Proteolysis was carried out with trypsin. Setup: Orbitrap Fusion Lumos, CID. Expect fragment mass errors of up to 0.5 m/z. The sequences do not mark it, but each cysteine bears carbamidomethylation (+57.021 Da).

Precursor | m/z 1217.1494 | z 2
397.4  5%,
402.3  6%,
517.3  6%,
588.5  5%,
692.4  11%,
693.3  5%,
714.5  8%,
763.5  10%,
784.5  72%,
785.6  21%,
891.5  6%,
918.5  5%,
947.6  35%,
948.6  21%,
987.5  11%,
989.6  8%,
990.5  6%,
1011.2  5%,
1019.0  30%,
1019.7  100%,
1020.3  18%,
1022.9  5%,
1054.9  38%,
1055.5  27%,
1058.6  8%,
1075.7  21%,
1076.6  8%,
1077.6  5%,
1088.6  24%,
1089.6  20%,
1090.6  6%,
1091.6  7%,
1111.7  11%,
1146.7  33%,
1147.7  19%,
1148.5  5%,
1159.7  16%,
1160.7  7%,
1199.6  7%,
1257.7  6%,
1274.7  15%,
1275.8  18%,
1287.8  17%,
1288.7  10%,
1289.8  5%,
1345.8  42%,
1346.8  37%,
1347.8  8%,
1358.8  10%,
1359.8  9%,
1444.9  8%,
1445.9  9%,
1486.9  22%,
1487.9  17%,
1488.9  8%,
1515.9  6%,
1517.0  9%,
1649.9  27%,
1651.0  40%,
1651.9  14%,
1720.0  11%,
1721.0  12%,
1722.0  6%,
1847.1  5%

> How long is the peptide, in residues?
24 amino acid residues.

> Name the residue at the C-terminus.
Lysine, symbol K.

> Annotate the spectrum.
- 397.4: b4+
- 402.3: y4+
- 517.3: y5+
- 588.5: y6+
- 714.5: b7+
- 784.5: y8+
- 785.6: y8+ isotope
- 918.5: b9+
- 947.6: y9+
- 948.6: y9+ isotope
- 989.6: b10+
- 1019.0: y20++
- 1054.9: y21++
- 1058.6: y10-NH3+
- 1075.7: y10+
- 1076.6: y10+ isotope
- 1088.6: b11+
- 1089.6: b11+ isotope
- 1146.7: y11+
- 1147.7: y11+ isotope
- 1159.7: b12+
- 1160.7: b12+ isotope
- 1257.7: y12-NH3+
- 1274.7: y12+
- 1287.8: b13+
- 1288.7: b13+ isotope
- 1345.8: y13+
- 1346.8: y13+ isotope
- 1358.8: b14+
- 1359.8: b14+ isotope
- 1444.9: y14+
- 1486.9: b15+
- 1487.9: b15+ isotope
- 1515.9: y15+
- 1649.9: b16+
- 1720.0: y17+
- 1721.0: y17+ isotope

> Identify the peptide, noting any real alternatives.
VIIAPGYGM[+15.9949]AVAQAQYPVADLAAK [very strong, 99%]

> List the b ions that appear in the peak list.
b4, b7, b9, b10, b11, b12, b13, b14, b15 and b16.

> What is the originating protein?
NAD(P) transhydrogenase subunit beta (pntB, U1EVK0), residues 312 to 335.